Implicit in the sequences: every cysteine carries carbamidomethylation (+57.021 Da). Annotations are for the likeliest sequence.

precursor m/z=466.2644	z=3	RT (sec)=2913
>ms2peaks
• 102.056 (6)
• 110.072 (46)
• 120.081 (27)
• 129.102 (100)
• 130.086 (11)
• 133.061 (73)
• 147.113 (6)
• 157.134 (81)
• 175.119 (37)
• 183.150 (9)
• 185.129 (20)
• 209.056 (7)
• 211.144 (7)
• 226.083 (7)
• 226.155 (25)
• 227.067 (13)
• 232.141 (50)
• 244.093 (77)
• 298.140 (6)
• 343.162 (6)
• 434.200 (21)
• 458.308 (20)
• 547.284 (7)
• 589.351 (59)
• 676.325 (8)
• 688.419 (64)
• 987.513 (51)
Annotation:
| m/z | ion |
|---|---|
| 157.13 | a2 |
| 987.51 | y9 |
| 232.14 | y2 |
| 175.12 | y1 |
| 434.20 | y4 |
| 185.13 | b2 |
| 676.33 | y6 |
| 547.28 | y5 |
| 102.06 | imm. E |
Candidate: ALPKPLTELSDGR [99%]
Modified residues: none
Mass error: -0.6 ppm
Explained intensity: 33%
Backbone bonds with an ion: 7 of 12
Residues the ladder does not order: A1-L2, P3-K4, P5-T7, S10-D11

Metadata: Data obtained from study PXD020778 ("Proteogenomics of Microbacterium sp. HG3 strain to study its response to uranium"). The sample originates from Microbacterium sp. Recorded for this sample: strain: HG3. For digestion, trypsin was used. Spectrometer: Q Exactive HF.